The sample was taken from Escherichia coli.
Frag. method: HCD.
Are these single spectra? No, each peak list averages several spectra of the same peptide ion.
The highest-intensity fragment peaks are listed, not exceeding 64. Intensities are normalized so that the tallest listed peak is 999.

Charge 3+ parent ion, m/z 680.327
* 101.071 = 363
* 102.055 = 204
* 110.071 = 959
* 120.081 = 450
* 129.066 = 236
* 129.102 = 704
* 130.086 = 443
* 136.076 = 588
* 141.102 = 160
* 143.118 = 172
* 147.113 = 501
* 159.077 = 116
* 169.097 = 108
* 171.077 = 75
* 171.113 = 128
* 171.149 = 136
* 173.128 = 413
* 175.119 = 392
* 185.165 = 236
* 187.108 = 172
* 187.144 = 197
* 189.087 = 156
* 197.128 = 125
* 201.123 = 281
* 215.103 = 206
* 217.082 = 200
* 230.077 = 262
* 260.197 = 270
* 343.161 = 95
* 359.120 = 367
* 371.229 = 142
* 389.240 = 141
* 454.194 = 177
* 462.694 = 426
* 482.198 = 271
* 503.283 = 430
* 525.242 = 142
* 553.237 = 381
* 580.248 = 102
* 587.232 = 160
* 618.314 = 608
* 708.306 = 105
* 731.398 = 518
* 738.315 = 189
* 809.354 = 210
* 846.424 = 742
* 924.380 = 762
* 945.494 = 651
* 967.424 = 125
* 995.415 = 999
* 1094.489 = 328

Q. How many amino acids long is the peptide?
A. 19 residues long.

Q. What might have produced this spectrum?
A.
  SEQHAQGADAVVDLN[Deamidated]NELK (0.90)
  SEQHAQGADAVVDLNN[Deamidated]ELK (0.10)

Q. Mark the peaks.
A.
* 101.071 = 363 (Imm-Q)
* 102.055 = 204 (Imm-E)
* 110.071 = 959 (Imm-H)
* 120.081 = 450 (unknown)
* 129.066 = 236 (int(GA))
* 129.102 = 704 (y1-H2O)
* 130.086 = 443 (y1-NH3)
* 136.076 = 588 (unknown)
* 141.102 = 160 (unknown)
* 143.118 = 172 (int(AV-CO))
* 147.113 = 501 (y1)
* 159.077 = 116 (unknown)
* 169.097 = 108 (unknown)
* 171.077 = 75 (unknown)
* 171.113 = 128 (int(AV))
* 171.149 = 136 (unknown)
* 173.128 = 413 (unknown)
* 175.119 = 392 (unknown)
* 185.165 = 236 (unknown)
* 187.108 = 172 (int(VD-CO))
* 187.144 = 197 (unknown)
* 189.087 = 156 (a2)
* 197.128 = 125 (unknown)
* 201.123 = 281 (unknown)
* 215.103 = 206 (int(VD))
* 217.082 = 200 (b2)
* 230.077 = 262 (int(N[Deamidated]N))
* 260.197 = 270 (y2)
* 343.161 = 95 (int(LN[Deamidated]N))
* 359.120 = 367 (int(N[Deamidated]NE))
* 371.229 = 142 (y3-H2O)
* 389.240 = 141 (y3)
* 454.194 = 177 (unknown)
* 462.694 = 426 (b9²⁺)
* 482.198 = 271 (b4)
* 503.283 = 430 (y4)
* 525.242 = 142 (a5)
* 553.237 = 381 (b5)
* 580.248 = 102 (unknown)
* 587.232 = 160 (unknown)
* 618.314 = 608 (y5)
* 708.306 = 105 (unknown)
* 731.398 = 518 (y6)
* 738.315 = 189 (b7)
* 809.354 = 210 (b8)
* 846.424 = 742 (y7)
* 924.380 = 762 (b9)
* 945.494 = 651 (y8)
* 967.424 = 125 (a10)
* 995.415 = 999 (b10)
* 1094.489 = 328 (b11)